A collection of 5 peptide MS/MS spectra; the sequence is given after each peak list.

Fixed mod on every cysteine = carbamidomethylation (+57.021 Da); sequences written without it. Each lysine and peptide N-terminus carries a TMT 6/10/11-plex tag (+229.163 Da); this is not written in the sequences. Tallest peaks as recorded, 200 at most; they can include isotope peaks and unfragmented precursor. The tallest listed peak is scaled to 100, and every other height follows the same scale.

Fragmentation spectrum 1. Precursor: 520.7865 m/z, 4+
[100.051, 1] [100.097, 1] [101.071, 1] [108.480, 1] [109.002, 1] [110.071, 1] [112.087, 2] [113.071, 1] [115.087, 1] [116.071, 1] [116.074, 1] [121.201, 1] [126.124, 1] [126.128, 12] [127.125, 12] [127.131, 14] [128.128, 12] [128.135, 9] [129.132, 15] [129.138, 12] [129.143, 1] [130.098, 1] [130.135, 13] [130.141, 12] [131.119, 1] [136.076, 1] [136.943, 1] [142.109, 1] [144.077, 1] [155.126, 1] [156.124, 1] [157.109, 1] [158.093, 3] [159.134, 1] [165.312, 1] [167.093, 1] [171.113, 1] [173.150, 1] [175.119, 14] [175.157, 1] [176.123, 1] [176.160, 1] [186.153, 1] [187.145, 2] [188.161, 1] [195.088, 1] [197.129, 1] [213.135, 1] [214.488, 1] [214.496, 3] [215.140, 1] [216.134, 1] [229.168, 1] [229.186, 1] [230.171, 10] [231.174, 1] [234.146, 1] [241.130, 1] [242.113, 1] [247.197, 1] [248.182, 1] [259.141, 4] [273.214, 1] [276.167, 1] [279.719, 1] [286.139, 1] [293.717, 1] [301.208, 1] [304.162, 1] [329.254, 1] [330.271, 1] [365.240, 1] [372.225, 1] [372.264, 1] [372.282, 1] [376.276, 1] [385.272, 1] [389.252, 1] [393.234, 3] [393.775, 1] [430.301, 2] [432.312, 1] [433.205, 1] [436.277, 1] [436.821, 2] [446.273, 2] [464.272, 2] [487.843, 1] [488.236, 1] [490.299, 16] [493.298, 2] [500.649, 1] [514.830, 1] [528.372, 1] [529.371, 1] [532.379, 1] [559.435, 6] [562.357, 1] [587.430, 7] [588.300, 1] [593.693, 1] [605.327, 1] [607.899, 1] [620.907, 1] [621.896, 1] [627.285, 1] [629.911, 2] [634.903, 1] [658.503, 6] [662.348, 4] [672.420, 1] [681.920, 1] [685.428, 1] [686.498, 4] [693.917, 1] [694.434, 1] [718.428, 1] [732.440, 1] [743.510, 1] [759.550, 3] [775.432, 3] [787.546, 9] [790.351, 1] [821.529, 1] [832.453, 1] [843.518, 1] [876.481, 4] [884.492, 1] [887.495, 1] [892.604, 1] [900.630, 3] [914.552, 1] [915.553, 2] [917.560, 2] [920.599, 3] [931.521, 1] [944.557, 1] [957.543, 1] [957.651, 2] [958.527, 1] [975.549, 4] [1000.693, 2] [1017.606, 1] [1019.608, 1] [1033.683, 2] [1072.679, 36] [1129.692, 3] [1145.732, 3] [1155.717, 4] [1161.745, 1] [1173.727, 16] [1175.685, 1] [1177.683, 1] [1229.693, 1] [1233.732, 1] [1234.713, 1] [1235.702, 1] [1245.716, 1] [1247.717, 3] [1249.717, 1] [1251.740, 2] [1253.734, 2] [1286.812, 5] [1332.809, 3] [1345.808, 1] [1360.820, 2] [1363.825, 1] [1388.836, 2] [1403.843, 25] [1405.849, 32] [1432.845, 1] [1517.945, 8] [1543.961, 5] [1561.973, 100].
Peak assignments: y1 +R = 175.119, y2 +E = 304.162, y3 +E = 433.205, y5 +GH = 627.285, y6 +Y = 790.351, b1 +Y = 393.234, b3 +KA = 821.529, b4 +V = 920.599, b5 +L = 1033.683, b6 +Q = 1161.745, y1-H2O = 157.109, y1-NH3 = 158.093, b8-H2O^2 = 718.428, a1 = 365.240, a4 = 892.604, Imm-Q = 101.071, Imm-H = 110.071, Imm-R-NH3 = 112.087, Imm-Y = 136.076, whole tag = 230.171, reporter = 126.124, reporter = 126.128, reporter = 127.125, reporter = 127.131, reporter = 128.128, reporter = 128.135, reporter = 129.132, reporter = 129.138, reporter = 129.143, reporter = 130.135, reporter = 130.141, y1 iso1 = 176.123, whole tag iso1 = 231.174
Leading candidate: YKAVLQEYGHEER (confidence 90%)
Chemical formula: C88[13C]8H148N22[15N]2O27
Calculated monoisotopic mass: 2079.1155 Da
Precursor mass error: +0.7 ppm
Bond coverage: 10 of 12
Order not fixed by the main ion series: K2-A3, G9-H10

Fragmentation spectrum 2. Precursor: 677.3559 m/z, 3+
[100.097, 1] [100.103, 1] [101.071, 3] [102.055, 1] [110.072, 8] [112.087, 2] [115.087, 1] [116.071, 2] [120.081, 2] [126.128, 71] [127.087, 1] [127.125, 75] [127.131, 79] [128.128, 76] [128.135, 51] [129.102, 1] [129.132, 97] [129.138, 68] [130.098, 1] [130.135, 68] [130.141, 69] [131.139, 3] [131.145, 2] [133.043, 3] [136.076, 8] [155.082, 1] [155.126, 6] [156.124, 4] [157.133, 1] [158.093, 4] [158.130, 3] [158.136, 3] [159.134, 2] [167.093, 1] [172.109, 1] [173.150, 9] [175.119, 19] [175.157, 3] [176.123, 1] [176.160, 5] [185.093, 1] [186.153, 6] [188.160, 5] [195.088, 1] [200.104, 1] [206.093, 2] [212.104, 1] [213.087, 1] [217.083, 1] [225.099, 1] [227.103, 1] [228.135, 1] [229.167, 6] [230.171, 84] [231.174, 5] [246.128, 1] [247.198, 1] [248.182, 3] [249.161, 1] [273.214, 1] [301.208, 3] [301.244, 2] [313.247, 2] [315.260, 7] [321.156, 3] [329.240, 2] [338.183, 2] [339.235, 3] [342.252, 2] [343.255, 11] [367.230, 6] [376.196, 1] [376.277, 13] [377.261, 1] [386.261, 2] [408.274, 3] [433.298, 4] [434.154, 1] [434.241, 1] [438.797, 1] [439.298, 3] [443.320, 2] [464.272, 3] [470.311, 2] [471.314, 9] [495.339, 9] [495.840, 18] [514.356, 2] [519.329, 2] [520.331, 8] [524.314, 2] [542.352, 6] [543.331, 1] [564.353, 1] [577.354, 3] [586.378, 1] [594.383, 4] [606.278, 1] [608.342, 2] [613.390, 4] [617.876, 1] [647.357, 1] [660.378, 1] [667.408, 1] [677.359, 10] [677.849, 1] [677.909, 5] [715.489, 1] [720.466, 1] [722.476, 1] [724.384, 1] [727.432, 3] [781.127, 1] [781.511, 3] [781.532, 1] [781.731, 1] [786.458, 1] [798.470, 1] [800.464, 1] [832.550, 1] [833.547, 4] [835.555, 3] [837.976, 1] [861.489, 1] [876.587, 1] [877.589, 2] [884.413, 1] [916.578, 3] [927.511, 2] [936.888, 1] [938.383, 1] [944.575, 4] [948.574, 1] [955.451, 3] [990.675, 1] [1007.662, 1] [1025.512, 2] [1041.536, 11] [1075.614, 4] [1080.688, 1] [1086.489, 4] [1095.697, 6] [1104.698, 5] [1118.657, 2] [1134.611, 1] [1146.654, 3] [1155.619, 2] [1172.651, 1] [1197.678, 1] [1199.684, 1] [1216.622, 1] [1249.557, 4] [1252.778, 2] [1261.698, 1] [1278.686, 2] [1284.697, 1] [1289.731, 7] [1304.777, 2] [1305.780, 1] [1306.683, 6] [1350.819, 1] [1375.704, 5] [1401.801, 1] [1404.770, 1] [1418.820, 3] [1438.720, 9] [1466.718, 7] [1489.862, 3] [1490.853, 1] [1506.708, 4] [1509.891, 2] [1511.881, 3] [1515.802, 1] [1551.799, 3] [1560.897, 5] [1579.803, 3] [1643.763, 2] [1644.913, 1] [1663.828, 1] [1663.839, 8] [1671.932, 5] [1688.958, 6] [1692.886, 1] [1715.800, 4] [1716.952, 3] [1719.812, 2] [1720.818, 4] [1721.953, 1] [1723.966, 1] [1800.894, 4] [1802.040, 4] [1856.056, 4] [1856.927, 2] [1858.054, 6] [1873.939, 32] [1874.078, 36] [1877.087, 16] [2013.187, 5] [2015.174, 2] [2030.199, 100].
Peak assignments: y1 +R = 175.119, y2 +Y = 338.183, y4 +LL = 564.353, y5 +C = 724.384, y6 +C = 884.413, y7 +A = 955.451, y8 +M = 1086.489, y9 +Y = 1249.557, y11 +GK = 1663.839, b1 +H = 367.230, b3 +GK = 781.511, b4 +Y = 944.575, b5 +M = 1075.614, b6 +A = 1146.654, b7 +C = 1306.683, b8 +C = 1466.718, b9 +L = 1579.803, b10 +L = 1692.886, y1-NH3 = 158.093, y2-NH3 = 321.156, y3-NH3 = 434.241, a1 = 339.235, a4 = 916.578, a6 = 1118.657, a7 = 1278.686, a8 = 1438.720, a9 = 1551.799, precursor^3 = 677.359, Imm-H = 110.072, Imm-R-NH3 = 112.087, Imm-C(cam) = 133.043, Imm-Y = 136.076, whole tag = 230.171, reporter = 126.128, reporter = 127.125, reporter = 127.131, reporter = 128.128, reporter = 128.135, reporter = 129.132, reporter = 129.138, reporter = 130.135, reporter = 130.141, reporter = 131.139, reporter = 131.145, y1 iso1 = 176.123, whole tag iso1 = 231.174
Leading candidate: HGKYMACCLLYR (confidence 99%)
Chemical formula: C84[13C]8H146N22[15N]2O21S3
Calculated monoisotopic mass: 2029.0466 Da
Precursor mass error: -0.3 ppm
Bond coverage: 10 of 11
Order not fixed by the main ion series: G2-K3

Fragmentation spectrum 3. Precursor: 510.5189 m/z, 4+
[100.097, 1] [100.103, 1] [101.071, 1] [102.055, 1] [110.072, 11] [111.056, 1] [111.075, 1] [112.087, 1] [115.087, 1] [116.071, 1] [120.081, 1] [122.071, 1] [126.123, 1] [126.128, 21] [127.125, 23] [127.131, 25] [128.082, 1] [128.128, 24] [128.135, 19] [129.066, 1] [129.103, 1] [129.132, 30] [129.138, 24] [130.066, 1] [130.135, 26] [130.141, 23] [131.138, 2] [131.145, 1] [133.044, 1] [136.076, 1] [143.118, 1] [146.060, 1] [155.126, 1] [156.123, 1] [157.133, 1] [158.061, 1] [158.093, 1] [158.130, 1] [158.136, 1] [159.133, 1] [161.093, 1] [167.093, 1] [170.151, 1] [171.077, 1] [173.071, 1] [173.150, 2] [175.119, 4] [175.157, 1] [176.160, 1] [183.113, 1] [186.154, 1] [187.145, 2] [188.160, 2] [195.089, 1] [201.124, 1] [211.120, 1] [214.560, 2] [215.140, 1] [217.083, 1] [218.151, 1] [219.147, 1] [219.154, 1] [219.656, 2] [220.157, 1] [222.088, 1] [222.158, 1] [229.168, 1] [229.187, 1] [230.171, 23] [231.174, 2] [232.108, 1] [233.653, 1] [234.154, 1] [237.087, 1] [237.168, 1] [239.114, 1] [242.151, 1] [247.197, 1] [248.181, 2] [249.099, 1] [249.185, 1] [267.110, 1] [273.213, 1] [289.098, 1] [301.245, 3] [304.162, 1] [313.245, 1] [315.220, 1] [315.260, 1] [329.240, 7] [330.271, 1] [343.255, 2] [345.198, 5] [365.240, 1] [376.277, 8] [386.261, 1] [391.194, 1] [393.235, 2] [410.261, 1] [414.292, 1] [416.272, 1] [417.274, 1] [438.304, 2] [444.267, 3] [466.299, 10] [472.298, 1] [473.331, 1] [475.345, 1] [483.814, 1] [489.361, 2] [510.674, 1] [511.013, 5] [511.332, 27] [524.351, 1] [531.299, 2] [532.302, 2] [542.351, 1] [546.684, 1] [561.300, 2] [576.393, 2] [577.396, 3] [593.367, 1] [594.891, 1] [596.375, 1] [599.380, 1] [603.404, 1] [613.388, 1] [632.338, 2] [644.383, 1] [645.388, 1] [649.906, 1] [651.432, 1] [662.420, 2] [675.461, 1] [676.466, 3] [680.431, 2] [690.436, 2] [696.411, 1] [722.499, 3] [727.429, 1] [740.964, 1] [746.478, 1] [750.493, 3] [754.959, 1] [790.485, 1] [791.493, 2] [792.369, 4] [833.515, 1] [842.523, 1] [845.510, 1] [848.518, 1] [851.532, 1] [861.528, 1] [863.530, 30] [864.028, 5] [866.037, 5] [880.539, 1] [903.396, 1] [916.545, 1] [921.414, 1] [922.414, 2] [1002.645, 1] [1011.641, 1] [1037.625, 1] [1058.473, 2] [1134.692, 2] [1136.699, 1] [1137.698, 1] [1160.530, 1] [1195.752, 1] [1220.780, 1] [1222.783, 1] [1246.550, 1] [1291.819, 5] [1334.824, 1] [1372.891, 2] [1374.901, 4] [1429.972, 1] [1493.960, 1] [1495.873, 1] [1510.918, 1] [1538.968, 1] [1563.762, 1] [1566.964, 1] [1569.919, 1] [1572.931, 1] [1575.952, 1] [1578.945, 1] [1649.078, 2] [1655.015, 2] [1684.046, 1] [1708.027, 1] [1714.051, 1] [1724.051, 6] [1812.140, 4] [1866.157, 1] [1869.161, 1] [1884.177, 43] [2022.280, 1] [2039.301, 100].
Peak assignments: y1 +R = 175.119, y2 +E = 304.162, y3 +S = 391.194, y5 +GL = 561.300, y6 +A = 632.338, y7 +C = 792.369, y8 +E = 921.414, y9 +H = 1058.473, y11 +ST = 1246.550, b1 +V = 329.240, b2 +H = 466.299, b2^2 = 233.653, b4 +IT = 680.431, y1-NH3 = 158.093, y8-H2O = 903.396, b4-H2O = 662.420, a1 = 301.245, a2 = 438.304, Imm-E = 102.055, Imm-H = 110.072, Imm-R-NH3 = 112.087, Imm-C(cam) = 133.044, whole tag = 230.171, reporter = 126.123, reporter = 126.128, reporter = 127.125, reporter = 127.131, reporter = 128.128, reporter = 128.135, reporter = 129.132, reporter = 129.138, reporter = 130.135, reporter = 130.141, reporter = 131.138, reporter = 131.145, Imm-H iso1 = 111.075, whole tag iso1 = 231.174, b2^2 iso1 = 234.154
Leading candidate: VHITLSTHECAGLSER (confidence 90%)
Chemical formula: C83[13C]4H144N25[15N]O28S
Calculated monoisotopic mass: 2038.0469 Da
Precursor mass error: -0.2 ppm
Bond coverage: 12 of 15
Order not fixed by the main ion series: I3-T4, S6-T7, G12-L13

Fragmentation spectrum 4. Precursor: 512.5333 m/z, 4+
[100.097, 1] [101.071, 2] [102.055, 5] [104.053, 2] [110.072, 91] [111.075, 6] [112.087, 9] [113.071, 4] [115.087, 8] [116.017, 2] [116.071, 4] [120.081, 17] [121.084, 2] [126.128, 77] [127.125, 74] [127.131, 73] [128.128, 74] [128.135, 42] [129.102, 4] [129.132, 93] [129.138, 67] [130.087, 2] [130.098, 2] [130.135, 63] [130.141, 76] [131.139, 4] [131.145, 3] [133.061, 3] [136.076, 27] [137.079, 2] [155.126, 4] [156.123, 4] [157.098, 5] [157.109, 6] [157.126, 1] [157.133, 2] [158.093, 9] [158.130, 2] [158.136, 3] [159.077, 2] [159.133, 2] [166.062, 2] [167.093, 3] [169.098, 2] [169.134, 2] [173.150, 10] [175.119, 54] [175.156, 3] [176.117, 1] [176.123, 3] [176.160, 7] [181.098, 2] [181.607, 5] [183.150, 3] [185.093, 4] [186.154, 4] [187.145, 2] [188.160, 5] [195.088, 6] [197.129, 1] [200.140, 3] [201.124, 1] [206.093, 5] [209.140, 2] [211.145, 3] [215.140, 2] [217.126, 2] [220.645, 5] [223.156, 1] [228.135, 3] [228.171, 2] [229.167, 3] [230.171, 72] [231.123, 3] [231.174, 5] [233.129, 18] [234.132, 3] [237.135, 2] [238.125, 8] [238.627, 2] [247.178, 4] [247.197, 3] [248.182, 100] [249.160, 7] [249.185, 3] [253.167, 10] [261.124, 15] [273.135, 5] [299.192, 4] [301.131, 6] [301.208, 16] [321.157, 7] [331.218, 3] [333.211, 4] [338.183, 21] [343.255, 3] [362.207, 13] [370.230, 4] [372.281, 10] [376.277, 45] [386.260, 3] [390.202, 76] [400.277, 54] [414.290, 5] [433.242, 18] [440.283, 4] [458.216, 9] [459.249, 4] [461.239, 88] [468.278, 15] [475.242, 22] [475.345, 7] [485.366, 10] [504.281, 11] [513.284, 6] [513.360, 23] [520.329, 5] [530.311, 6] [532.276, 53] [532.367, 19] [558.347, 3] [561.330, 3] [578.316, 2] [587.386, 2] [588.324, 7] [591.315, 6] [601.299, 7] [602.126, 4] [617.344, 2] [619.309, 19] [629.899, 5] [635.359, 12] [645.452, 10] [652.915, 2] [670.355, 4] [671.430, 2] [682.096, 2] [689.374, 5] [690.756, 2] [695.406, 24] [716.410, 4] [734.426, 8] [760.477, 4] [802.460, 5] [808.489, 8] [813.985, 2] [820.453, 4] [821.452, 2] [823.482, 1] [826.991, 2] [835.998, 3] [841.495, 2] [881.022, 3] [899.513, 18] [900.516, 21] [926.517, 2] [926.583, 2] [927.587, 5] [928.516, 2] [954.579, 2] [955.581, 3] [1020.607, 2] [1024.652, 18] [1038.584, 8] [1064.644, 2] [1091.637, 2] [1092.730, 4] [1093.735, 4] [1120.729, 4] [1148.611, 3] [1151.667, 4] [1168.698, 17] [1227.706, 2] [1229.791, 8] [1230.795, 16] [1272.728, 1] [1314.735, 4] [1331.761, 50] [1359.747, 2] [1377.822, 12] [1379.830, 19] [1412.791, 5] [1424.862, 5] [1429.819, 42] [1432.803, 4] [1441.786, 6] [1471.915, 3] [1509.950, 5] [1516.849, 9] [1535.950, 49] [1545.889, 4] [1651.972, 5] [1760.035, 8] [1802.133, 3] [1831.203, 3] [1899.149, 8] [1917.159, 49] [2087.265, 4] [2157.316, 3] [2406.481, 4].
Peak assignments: y1 +R = 175.119, y2 +Y = 338.183, y3 +H = 475.242, y3^2 = 238.125, y4 +L = 588.324, y5 +T = 689.374, y6 +L = 802.460, y7 +P = 899.513, y9 +LR = 1168.698, y10 +Y = 1331.761, b1 +C = 390.202, b2 +A = 461.239, b3 +A = 532.276, b4 +S = 619.309, b8 = 1148.611, y1-H2O = 157.109, y1-NH3 = 158.093, y2-NH3 = 321.157, y3-NH3 = 458.216, y8-NH3 = 1038.584, y9-NH3 = 1151.667, y10-NH3 = 1314.735, y14-H2O^2 = 820.453, b4-H2O = 601.299, b11-H2O = 1441.786, a1 = 362.207, a2 = 433.242, a3 = 504.281, a4 = 591.315, internal-SP-CO = 157.098, internal-AS = 159.077, internal-PL-CO = 183.150, internal-SP = 185.093, internal-LT-CO = 187.145, internal-LT-H2O = 197.129, internal-PL = 211.145, internal-LT = 215.140, internal-PY-CO = 233.129, internal-PY = 261.124, internal-HY-CO = 273.135, internal-HY = 301.131, internal-PYLR = 530.311, Imm-H = 110.072, Imm-R-NH3 = 112.087, Imm-Y = 136.076, whole tag = 230.171, reporter = 126.128, reporter = 127.125, reporter = 127.131, reporter = 128.128, reporter = 128.135, reporter = 129.132, reporter = 129.138, reporter = 130.135, reporter = 130.141, reporter = 131.139, reporter = 131.145, Imm-H iso1 = 111.075, Imm-Y iso1 = 137.079, y1 iso1 = 176.123, whole tag iso1 = 231.174, internal-PY-CO iso1 = 234.132, y3^2 iso1 = 238.627
Leading candidate: CAASPYLRPLTLHYR (confidence 99%)
Chemical formula: C90[13C]4H148N25[15N]O23S
Calculated monoisotopic mass: 2046.1036 Da
Precursor mass error: +0.2 ppm
Bond coverage: 13 of 14
Order not fixed by the main ion series: L7-R8

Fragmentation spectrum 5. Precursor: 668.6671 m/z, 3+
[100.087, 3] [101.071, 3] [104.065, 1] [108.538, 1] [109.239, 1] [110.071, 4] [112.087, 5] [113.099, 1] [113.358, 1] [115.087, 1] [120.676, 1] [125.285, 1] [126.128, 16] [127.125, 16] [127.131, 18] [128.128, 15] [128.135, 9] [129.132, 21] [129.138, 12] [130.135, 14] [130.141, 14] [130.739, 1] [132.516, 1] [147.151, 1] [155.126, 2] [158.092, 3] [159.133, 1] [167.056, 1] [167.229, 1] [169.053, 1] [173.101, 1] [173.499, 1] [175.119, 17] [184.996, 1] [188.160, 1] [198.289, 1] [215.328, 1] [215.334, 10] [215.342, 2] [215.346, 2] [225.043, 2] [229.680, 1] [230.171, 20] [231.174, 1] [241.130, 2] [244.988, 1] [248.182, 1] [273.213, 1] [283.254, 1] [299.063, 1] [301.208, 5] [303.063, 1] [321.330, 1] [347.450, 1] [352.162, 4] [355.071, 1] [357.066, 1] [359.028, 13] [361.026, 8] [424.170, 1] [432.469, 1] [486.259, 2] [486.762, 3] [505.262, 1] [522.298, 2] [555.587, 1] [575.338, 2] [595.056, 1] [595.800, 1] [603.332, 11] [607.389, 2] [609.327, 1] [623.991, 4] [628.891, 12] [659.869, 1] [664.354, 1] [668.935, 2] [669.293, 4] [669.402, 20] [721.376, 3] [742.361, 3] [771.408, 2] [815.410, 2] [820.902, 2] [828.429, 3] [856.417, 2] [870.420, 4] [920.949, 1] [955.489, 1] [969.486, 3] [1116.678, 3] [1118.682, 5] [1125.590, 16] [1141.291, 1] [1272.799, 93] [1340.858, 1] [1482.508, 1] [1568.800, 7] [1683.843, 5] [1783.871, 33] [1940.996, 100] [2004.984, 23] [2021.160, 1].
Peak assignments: y1 +R = 175.119, b1 +A = 301.208, b4 +STN = 603.332, b6 +PD = 815.410, b7^2 +R = 486.259, b14 = 1568.800, y1-NH3 = 158.092, y8-CH4SO = 742.361, y9-CH4SO = 870.420, y10-CH4SO = 969.486, y11-CH4SO = 1125.590, a1 = 273.213, a4 = 575.338, Imm-Q = 101.071, Imm-R-NH3 = 112.087, whole tag = 230.171, reporter = 126.128, reporter = 127.125, reporter = 127.131, reporter = 128.128, reporter = 128.135, reporter = 129.132, reporter = 129.138, reporter = 130.135, reporter = 130.141, whole tag iso1 = 231.174
Leading candidate: ASTNPDRVQGAGGQNM(+15.99)R (confidence 90%)
Chemical formula: C76[13C]4H135N28[15N]O29S
Calculated monoisotopic mass: 2002.9806 Da
Precursor mass error: -0.6 ppm
Bond coverage: 6 of 16
Order not fixed by the main ion series: S2-N4, P5-D6, V8-Q14, N15-M16

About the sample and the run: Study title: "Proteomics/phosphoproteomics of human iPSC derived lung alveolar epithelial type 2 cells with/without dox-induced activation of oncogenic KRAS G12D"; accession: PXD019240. The sample analysed here came from Homo sapiens. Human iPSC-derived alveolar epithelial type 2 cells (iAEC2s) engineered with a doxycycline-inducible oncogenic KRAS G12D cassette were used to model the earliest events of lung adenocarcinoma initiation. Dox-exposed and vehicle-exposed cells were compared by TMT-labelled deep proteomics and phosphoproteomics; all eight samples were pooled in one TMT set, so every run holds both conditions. The protein sample was treated with trypsin for digestion. Measured on Q Exactive HF-X. Where isotope peaks gave a fragment's charge, it was converted to its singly charged m/z.